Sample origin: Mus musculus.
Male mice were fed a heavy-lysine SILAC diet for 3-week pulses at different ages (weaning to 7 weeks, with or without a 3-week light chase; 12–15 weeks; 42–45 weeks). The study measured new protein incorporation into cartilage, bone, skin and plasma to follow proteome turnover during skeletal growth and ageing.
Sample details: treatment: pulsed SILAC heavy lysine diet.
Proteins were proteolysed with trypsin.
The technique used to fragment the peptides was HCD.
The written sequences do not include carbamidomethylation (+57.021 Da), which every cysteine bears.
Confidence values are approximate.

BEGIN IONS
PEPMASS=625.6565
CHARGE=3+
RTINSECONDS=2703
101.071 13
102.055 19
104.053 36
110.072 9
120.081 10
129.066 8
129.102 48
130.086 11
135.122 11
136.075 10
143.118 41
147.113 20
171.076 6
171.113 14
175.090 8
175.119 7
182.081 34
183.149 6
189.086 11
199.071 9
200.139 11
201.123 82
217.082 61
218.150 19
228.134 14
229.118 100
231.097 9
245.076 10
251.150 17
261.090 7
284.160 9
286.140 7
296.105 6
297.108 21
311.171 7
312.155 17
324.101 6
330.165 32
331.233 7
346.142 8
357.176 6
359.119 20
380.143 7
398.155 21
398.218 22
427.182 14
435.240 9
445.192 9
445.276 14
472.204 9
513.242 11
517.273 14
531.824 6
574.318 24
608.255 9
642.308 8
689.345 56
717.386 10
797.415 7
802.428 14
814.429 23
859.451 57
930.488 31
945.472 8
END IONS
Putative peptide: VKNLTEEMAGLDENIAK
Confidence: confident
Next best: nothing close
PTMs: none
Elemental formula: C79H135N21O29S
Theoretical neutral mass: 1873.9455 Da
Backbone bonds with an ion: 10 of 16
Order taken from the database: V1-E7
Fragment matches: 147.11 is y1; 218.15 is y2; 331.23 is y3; 445.28 is y4; 574.32 is y5; 689.35 is y6; 802.43 is y7; 859.45 is y8; 930.49 is y9; 814.43 is b7; 945.47 is b8; 129.10 is y1-18; 130.09 is y1-17; 200.14 is y2-18; 201.12 is y2-17; 286.14 is int. GLD; 357.18 is int. ENI; 359.12 is int. DEN; 472.20 is int. LDEN; 102.06 is imm. E; 104.05 is imm. M